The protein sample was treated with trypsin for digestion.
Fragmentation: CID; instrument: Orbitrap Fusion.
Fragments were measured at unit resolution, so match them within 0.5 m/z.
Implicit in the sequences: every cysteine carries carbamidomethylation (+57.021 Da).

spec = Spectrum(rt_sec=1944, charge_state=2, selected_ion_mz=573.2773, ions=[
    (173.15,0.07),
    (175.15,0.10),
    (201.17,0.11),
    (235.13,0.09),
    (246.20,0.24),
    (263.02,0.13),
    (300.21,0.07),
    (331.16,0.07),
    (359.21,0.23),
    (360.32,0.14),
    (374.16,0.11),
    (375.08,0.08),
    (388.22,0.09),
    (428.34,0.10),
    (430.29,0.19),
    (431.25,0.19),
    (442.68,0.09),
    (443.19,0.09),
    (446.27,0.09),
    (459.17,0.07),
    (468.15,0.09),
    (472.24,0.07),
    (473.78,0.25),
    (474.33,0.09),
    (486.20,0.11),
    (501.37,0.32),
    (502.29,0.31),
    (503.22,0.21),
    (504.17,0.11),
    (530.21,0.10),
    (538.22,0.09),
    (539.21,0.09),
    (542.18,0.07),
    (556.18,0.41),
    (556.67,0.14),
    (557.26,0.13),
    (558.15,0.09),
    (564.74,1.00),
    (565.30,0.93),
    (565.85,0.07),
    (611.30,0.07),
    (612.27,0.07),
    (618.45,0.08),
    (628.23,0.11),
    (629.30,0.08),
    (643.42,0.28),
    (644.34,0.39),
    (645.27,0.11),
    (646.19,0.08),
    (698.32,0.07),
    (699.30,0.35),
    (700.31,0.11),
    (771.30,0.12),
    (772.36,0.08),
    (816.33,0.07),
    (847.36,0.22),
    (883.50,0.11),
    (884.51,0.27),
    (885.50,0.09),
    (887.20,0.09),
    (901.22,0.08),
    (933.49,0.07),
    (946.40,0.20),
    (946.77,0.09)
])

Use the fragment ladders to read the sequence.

The precursor appears at m/z 573.2773 with charge 2+; its neutral mass is 1144.540 Da.

The y series is read from the C-terminus and starts from water plus a proton (19.018):
y1 175.15: +156.13 = R
y2 246.20: +71.05 = A
y3 359.21: +113.01 = L/I
y4 430.29: +71.08 = A
y5 501.37: +71.08 = A
y7 643.42: +142.05 = a gap consistent with A + A
Subtract the last y ion from the whole peptide (MH+): 502.13 = a gap of unknown composition

b series read N-terminus first; origin at a proton (1.007):
b? 374.16: +373.15 = a gap of unknown composition
b? 503.22: +129.06 = E

Sequence with mass gaps: <373.15>E<142.05>AALAR. Leu and Ile weigh the same, so both are written L.

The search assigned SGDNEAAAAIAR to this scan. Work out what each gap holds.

SGDN weighs 373.123, for the gap of 373.15.
AA weighs 142.074, for the gap of 142.05.
Total: 1144.547 Da calculated, 1144.540 Da from the precursor.

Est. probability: 99%
Fragment assignments:
564.74 p-H2O²⁺
556.18 b6-H2O
699.30 b8-NH3
501.37 y5
643.42 y7
246.20 y2
359.21 y3
503.22 b5
430.29 y4
883.50 b10-NH3
486.20 b5-NH3
700.31 b8-NH3 M+1
374.16 b4
628.23 b7-NH3
175.15 y1
698.32 b8-H2O